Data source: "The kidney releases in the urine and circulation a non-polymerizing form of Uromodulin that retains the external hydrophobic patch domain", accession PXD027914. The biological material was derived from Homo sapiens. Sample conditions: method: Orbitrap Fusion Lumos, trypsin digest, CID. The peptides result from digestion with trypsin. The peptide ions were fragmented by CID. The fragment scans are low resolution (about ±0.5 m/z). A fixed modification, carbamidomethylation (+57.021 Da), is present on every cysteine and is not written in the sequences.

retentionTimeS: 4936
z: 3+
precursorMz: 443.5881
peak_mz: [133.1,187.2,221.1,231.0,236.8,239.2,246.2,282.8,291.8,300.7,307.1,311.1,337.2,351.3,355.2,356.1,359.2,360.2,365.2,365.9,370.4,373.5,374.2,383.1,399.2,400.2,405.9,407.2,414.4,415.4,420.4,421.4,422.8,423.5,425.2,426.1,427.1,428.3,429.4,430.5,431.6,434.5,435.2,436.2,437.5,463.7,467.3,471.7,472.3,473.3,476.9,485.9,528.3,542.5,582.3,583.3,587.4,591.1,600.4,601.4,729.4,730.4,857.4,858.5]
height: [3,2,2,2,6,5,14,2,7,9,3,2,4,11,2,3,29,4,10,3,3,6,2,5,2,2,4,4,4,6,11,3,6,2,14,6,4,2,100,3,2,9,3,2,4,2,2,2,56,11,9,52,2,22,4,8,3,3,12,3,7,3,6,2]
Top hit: FHTVPFQLLAR
Estimated probability: 99%
PTMs: none; Formula: C64H97N17O14; Monoisotopic mass: 1327.7401 Da; Share of listed intensity explained: 69%; Bond coverage: 6 of 10; Organism: Homo sapiens; Termini: one end was not made by the enzyme; Residues whose order the peaks leave open: F1-V4, A10-R11
Ion assignments: 429.4 is b7²⁺; 472.3 is y4; 485.9 is b8²⁺; 359.2 is y3; 542.5 is b9²⁺; 246.2 is y2; 600.4 is y5; 473.3 is y4 13C; 420.4 is b7-H2O²⁺; 365.2 is b6²⁺; 476.9 is b8-H2O²⁺; 300.7 is y5²⁺; 729.4 is b6; 857.4 is b7; 422.8 is y7²⁺; 582.3 is b5; 360.2 is y3 13C; 601.4 is y5 13C; 730.4 is b6 13C; 858.5 is b7 13C